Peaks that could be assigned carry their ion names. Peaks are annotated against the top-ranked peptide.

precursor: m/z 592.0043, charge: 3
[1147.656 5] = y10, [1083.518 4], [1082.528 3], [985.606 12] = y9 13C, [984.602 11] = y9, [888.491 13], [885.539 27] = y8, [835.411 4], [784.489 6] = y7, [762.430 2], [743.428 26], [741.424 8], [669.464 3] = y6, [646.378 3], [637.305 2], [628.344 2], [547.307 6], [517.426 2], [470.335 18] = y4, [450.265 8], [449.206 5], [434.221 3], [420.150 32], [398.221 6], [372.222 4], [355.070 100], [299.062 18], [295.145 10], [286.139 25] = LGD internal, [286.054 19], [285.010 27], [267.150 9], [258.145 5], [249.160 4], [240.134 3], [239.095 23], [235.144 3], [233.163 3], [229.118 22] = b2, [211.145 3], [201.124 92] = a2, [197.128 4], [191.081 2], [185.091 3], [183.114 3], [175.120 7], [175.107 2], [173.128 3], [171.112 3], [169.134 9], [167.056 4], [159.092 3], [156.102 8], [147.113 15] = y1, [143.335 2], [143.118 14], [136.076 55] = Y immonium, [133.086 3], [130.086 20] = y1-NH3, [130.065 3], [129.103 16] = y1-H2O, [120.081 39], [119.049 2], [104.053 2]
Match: DILGDLYVTDAKPLLK (0.98)
Mods: none; Precursor mass error: -0.7 ppm; Explained intensity: 40%; Backbone bonds with an ion: 8 of 15; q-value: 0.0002; Source protein: Fatty acid desaturase, putative (10C8.340, Q587G0); Location: 370-385; Order not fixed by the main ion series: D1-I2, L3-L6, A11-K12, P13-L15

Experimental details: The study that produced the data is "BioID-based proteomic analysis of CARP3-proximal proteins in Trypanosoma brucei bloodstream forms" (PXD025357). Sample origin: Trypanosoma brucei. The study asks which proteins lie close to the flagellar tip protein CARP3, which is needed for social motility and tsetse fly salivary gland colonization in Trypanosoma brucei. Conditions of this sample: material: cells; time: bloodstream form. The protein sample was treated with trypsin for digestion. The instrument in this experiment was Q Exactive. Fragment peaks have been charge-reduced to 1+ wherever their charge could be determined.